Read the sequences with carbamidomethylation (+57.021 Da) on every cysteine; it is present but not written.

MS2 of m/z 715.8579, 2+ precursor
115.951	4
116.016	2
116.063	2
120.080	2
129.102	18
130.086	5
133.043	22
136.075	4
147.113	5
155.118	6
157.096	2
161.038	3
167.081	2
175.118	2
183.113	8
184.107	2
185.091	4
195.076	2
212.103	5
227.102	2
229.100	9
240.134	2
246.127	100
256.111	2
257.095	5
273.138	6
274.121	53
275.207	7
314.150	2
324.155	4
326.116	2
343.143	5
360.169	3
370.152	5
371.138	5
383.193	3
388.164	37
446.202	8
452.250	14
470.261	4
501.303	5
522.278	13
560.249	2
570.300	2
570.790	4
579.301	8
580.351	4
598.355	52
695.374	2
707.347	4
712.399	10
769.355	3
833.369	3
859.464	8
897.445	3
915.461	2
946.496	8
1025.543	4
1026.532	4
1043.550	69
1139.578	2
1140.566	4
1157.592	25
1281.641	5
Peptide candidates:
- CLNPSFNPPEKK [very high]
Modifications: only the fixed ones
Molecular formula: C63H99N17O19S
Calculated mass: 1429.7024 Da
Share of listed intensity explained: 85%
Bonds covered: 9 of 11
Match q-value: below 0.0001
Source protein: Follistatin-related protein 1 (FSTL1, Q12841)
Location: 221-232
Protein's organism: Homo sapiens
Measured neutral mass: 1429.701 Da
Residues whose order the peaks leave open: C1-L2, P9-E10
Ions assigned:
ion	m/z
immonium F	120.080
y1-H2O	129.102
y1-NH3	130.086
a1	133.043
y1	147.113
PS-CO internal	157.096
PS-H2O internal	167.081
NP-CO internal	184.107
PS internal	185.091
NP internal	212.103
PE internal	227.102
a2	246.127
b2-H2O	256.111
b2	274.121
y2	275.207
PPE internal	324.155
a3	360.169
b3-H2O	370.152
b3-NH3	371.138
b3	388.164
NPSF internal	446.202
PPEK internal	452.250
y4	501.303
y9^2	522.278
y10-H2O^2	570.300
y10-NH3^2	570.790
y10^2	579.301
y5	598.355
y6-NH3	695.374
prec-NH3^2	707.347
y6	712.399
y7	859.464
y8	946.496
y9-H2O	1025.543
y9-NH3	1026.532
y9	1043.550
y10-H2O	1139.578
y10-NH3	1140.566
y10	1157.592

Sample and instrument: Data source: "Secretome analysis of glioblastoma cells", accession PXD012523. The analysed material came from Homo sapiens. Experimental condition: strain: LN308 glioblastoma cell line; material: conditioned medium (secretome); medium: serum-free DMEM; extract: ethanol-precipitated proteins, tryptic digest. Protease used: trypsin. The mass spectrometer used was Q Exactive, with HCD as the fragmentation method.